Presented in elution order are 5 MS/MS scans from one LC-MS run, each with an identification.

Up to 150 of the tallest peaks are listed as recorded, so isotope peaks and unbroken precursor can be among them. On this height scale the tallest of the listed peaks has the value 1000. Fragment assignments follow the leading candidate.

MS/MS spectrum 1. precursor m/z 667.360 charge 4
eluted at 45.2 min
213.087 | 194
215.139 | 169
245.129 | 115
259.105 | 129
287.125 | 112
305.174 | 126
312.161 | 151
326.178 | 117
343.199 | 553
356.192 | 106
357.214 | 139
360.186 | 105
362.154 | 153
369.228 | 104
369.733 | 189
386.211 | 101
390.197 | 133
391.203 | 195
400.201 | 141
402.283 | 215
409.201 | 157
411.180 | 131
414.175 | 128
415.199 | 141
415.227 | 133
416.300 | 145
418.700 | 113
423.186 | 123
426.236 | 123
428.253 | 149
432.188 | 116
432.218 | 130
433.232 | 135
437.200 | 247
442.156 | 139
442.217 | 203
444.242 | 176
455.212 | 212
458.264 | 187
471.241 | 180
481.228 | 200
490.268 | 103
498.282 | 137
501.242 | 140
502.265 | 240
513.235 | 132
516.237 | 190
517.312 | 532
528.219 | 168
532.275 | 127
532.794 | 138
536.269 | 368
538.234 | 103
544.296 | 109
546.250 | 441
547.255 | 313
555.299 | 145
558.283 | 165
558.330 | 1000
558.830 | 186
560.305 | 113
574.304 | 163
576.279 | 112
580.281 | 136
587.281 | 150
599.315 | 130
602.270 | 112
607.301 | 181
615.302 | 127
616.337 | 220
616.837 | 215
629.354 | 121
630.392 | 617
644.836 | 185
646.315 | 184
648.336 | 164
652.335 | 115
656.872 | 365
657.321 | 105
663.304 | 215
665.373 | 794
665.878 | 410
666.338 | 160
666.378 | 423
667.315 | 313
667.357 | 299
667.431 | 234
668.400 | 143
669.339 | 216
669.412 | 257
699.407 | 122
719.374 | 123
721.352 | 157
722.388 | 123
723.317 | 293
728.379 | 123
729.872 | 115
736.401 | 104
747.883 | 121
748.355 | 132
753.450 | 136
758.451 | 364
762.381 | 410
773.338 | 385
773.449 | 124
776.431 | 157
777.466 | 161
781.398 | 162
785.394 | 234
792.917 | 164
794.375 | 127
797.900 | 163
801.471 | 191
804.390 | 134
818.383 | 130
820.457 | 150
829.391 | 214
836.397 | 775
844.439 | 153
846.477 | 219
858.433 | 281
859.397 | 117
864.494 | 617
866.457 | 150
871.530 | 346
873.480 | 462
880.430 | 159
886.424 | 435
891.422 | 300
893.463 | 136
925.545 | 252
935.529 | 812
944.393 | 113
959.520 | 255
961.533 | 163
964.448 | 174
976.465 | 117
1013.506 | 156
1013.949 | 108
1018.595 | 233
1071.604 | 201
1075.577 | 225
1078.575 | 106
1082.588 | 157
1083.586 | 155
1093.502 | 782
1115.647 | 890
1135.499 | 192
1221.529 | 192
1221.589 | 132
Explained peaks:
| m/z | ion |
|---|---|
| 402.28 | y3 |
| 517.31 | y4 |
| 630.39 | y5 |
| 777.47 | y6 |
| 864.49 | y7 |
| 935.53 | y8 |
| 1082.59 | y9 |
| 776.43 | y13^2 |
| 558.28 | b9^2 |
| 792.92 | b13^2 |
| 866.46 | b14^2 |
| 1075.58 | b18^2 |
| 846.48 | y7-H2O |
| 532.79 | y9-H2O^2 |
| 213.09 | b2-NH3 |
| 893.46 | b15-NH3^2 |
| 667.36 | p^4 |
| 1083.59 | y9+i |
Proposed sequence: TQEREQIMVLNNKFASFIDKVR (highly likely, 90%)
Modified residues: none
Formula: C117H192N34O35S
Bonds covered: 8 of 21
Neutral mass: 2665.411 Da

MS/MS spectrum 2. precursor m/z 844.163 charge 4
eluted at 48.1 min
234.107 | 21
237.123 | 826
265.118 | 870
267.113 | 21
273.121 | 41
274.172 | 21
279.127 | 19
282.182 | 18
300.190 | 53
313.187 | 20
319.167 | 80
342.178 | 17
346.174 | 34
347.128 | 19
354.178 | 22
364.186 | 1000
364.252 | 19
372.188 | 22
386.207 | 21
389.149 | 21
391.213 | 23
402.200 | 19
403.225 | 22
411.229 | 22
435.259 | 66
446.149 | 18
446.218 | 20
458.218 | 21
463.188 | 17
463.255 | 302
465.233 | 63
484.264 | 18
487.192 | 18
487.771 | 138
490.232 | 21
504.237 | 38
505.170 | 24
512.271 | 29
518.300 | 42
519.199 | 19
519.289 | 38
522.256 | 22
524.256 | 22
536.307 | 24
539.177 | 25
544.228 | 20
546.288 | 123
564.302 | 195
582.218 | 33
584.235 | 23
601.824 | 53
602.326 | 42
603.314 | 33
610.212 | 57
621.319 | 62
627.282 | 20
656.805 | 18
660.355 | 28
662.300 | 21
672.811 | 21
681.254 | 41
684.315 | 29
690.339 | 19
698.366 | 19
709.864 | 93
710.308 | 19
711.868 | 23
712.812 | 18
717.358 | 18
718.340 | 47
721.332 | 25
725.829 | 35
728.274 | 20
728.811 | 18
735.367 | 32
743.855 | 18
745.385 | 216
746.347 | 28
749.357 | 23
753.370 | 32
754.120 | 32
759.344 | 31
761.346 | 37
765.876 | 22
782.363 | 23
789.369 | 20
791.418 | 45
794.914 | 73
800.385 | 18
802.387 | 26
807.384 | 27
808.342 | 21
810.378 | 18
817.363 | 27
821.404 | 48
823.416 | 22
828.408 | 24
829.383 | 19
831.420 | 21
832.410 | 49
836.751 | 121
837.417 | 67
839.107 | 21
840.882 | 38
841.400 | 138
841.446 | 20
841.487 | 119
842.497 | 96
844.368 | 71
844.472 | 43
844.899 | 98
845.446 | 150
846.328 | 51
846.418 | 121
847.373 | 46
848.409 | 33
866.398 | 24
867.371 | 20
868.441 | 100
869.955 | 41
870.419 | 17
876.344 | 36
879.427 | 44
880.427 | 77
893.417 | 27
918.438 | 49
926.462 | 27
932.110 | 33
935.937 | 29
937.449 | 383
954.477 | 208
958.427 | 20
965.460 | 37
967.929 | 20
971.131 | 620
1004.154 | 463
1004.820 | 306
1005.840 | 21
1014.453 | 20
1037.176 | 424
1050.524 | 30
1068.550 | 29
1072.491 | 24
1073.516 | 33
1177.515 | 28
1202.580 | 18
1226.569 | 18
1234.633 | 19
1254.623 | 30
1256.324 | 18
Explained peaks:
| m/z | ion |
|---|---|
| 660.36 | y6 |
| 487.77 | y9^2 |
| 601.82 | y11^2 |
| 709.86 | y13^2 |
| 745.39 | y14^2 |
| 794.91 | y15^2 |
| 868.44 | y16^2 |
| 954.48 | y18^2 |
| 1254.62 | y24^2 |
| 836.75 | y24^3 |
| 880.43 | y25^3 |
| 918.44 | y26^3 |
| 937.45 | y27^3 |
| 971.13 | y28^3 |
| 1004.15 | y29^3 |
| 753.37 | y29^4 |
| 1037.18 | y30^3 |
| 265.12 | b2 |
| 364.19 | b3 |
| 463.26 | b4 |
| 564.30 | b5 |
| 621.32 | b6 |
| 735.37 | b7 |
| 866.40 | b8 |
| 684.32 | b13^2 |
| 893.42 | b17^2 |
| 346.17 | b3-H2O |
| 546.29 | b5-H2O |
| 603.31 | b6-H2O |
| 717.36 | b7-H2O |
| 718.34 | b7-NH3 |
| 848.41 | b8-H2O |
| 237.12 | a2 |
| 435.26 | a4 |
| 536.31 | a5 |
| 273.12 | int TGN |
| 282.18 | int VVT-H2O |
| 300.19 | int VVT |
| 372.19 | int VTGN |
| 602.33 | y11^2+i |
Proposed sequence: TYVVTGNMGSNDKVGDFVATDLDTGRPSTTVR (almost certain, 99%)
Modified residues: none
Formula: C142H229N41O52S
Bonds covered: 16 of 31
Neutral mass: 3372.623 Da

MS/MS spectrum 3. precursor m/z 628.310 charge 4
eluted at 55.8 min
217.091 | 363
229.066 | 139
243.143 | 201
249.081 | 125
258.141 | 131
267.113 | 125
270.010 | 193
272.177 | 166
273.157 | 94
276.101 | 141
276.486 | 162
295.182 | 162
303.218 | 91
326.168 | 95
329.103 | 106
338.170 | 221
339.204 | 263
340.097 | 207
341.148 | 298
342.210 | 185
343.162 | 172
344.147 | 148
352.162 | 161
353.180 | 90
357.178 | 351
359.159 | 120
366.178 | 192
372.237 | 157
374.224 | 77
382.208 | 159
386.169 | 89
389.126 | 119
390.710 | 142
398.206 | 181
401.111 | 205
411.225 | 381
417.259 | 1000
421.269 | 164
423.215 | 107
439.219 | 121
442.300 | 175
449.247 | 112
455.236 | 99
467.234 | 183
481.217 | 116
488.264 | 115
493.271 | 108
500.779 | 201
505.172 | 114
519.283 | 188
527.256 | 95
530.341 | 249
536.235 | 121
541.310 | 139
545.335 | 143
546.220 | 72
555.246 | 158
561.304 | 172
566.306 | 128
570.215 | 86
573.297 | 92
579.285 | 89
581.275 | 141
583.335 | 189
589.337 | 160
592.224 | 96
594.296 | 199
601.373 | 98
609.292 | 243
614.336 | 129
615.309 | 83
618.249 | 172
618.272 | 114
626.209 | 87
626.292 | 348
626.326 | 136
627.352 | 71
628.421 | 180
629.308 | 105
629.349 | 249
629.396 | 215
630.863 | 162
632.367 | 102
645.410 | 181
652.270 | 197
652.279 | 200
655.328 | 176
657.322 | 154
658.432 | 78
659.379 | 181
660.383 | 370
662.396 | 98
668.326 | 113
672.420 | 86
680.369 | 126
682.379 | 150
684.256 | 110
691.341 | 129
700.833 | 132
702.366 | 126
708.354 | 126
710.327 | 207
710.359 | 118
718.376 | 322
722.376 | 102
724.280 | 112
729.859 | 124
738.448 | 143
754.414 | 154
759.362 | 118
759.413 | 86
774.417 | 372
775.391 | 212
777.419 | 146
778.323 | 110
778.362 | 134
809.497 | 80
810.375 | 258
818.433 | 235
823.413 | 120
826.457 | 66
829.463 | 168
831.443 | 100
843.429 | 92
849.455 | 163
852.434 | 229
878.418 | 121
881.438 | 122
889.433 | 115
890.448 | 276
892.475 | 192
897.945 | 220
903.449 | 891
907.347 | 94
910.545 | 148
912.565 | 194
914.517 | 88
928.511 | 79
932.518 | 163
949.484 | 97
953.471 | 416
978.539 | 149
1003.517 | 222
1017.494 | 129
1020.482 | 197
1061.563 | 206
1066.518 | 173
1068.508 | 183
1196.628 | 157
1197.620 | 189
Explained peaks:
| m/z | ion |
|---|---|
| 303.22 | y2 |
| 417.26 | y3 |
| 530.34 | y4 |
| 659.38 | y5 |
| 774.42 | y6 |
| 903.45 | y7 |
| 1066.52 | y8 |
| 1003.52 | y16^2 |
| 505.17 | b4 |
| 618.25 | b5 |
| 710.36 | y11-NH3^2 |
Proposed sequence: NM(ox)QDLVEDLKNKYEDEINKR (highly likely, 90%)
Modified residues: oxidation on M2
Formula: C105H172N30O39S
Bonds covered: 9 of 19
Neutral mass: 2509.211 Da

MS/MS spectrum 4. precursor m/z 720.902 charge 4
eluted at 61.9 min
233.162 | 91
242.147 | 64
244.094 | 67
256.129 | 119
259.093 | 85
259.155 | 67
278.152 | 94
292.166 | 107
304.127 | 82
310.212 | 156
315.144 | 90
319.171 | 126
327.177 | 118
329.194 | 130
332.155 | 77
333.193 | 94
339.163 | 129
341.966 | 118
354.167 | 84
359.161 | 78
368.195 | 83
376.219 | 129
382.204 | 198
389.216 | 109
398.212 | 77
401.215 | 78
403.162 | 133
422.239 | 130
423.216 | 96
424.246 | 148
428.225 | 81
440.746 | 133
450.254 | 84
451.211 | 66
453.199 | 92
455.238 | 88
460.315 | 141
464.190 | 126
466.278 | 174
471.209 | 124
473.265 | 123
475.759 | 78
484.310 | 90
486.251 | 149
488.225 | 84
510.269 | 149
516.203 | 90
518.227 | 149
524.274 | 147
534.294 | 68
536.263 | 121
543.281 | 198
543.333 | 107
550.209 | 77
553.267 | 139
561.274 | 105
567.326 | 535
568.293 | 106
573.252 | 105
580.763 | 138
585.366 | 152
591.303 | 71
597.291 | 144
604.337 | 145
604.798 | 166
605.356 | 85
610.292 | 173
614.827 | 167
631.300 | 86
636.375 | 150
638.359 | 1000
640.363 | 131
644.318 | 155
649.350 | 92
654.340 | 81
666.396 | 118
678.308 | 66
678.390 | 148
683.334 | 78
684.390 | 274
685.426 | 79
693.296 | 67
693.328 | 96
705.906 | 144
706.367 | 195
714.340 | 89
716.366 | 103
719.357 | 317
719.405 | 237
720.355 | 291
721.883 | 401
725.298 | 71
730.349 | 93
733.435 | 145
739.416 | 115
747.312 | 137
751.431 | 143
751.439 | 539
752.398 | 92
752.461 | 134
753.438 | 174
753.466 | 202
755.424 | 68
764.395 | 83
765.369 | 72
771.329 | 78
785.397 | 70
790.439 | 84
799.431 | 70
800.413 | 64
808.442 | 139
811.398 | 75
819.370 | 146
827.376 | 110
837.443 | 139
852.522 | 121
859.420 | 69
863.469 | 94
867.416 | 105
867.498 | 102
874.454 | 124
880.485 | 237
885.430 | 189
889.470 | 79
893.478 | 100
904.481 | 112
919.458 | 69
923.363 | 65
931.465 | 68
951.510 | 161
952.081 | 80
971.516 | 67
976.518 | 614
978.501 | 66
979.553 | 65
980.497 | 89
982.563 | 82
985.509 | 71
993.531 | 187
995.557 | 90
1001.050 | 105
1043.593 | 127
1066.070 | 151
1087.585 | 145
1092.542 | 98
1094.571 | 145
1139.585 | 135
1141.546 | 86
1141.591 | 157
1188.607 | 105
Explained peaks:
| m/z | ion |
|---|---|
| 466.28 | y3 |
| 567.33 | y4 |
| 638.36 | y5 |
| 751.44 | y6 |
| 376.22 | y6^2 |
| 880.49 | y7 |
| 440.75 | y7^2 |
| 979.55 | y8 |
| 1094.57 | y9 |
| 604.34 | y10^2 |
| 484.31 | b4 |
| 904.48 | b7 |
| 951.51 | b16^2 |
| 1001.05 | b17^2 |
| 733.44 | y6-H2O |
| 863.47 | y7-NH3 |
| 534.29 | int LKEY |
| 550.21 | int EYQE |
Proposed sequence: LLKEYQELMNVKLALDVEIATYRK (highly likely, 90%)
Modified residues: none
Formula: C131H218N32O38S
Bonds covered: 10 of 23
Neutral mass: 2879.579 Da

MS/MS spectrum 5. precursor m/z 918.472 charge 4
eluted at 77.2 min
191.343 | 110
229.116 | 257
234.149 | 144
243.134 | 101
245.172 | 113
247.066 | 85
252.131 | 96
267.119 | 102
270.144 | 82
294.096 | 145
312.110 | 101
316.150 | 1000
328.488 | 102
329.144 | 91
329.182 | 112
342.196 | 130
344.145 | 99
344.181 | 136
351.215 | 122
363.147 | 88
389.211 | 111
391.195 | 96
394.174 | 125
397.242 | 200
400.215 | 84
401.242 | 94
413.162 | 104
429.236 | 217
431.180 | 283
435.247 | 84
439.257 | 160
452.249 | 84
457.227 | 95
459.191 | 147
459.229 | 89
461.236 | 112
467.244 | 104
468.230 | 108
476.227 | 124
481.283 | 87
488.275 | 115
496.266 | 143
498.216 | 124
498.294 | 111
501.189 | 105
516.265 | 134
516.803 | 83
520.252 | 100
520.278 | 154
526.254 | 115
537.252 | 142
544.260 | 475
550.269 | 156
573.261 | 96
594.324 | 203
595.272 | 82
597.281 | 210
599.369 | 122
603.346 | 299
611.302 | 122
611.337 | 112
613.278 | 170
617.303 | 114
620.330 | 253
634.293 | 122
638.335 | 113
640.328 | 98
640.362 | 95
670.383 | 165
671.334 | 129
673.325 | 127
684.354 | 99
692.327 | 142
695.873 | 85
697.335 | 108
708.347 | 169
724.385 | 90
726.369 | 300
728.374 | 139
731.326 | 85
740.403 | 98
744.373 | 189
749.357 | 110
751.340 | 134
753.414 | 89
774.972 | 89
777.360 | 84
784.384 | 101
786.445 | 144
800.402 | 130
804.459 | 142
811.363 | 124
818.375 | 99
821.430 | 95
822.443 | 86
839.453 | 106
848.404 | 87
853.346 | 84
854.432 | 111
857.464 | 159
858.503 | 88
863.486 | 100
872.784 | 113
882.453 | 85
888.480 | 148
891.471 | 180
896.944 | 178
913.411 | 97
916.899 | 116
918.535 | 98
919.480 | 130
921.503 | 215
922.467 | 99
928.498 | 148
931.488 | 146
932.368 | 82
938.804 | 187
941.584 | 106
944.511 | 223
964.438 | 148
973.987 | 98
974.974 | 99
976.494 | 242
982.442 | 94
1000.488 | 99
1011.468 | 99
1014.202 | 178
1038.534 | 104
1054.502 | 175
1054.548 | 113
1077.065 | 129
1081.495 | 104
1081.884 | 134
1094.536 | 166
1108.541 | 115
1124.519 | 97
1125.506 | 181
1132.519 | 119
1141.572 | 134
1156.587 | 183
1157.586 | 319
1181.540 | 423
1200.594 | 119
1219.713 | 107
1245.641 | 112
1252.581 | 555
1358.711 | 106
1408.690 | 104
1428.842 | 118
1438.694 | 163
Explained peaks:
| m/z | ion |
|---|---|
| 234.15 | y2 |
| 854.43 | y7 |
| 1054.50 | y9 |
| 594.32 | y16^3 |
| 1094.54 | y19^2 |
| 938.80 | y25^3 |
| 976.49 | y26^3 |
| 1014.20 | y27^3 |
| 1157.59 | y31^3 |
| 316.15 | b3 |
| 429.24 | b4 |
| 544.26 | b5 |
| 744.37 | b7 |
| 857.46 | b8 |
| 928.50 | b9 |
| 1156.59 | b11 |
| 620.33 | y5-H2O |
| 708.35 | y6-NH3 |
| 882.45 | y16-NH3^2 |
| 526.25 | b5-H2O |
| 613.28 | b6-H2O |
| 726.37 | b7-H2O |
| 839.45 | b8-H2O |
| 1200.59 | b22-H2O^2 |
| 401.24 | a4 |
| 516.27 | a5 |
| 329.18 | int KAE |
| 344.15 | int DLD |
| 457.23 | int LDLD |
Proposed sequence: SLDLDSIIAEVKAQYEDIAQKSKAEAESLYQSK (highly likely, 90%)
Modified residues: none
Formula: C160H260N40O58
Bonds covered: 14 of 32
Neutral mass: 3669.859 Da

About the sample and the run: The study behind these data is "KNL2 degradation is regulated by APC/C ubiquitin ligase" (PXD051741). This one is from Arabidopsis thaliana. Sample details: extract: IgG bead affinity purification, in-gel tryptic digest. Digestion enzyme: trypsin. Instrument used: maXis.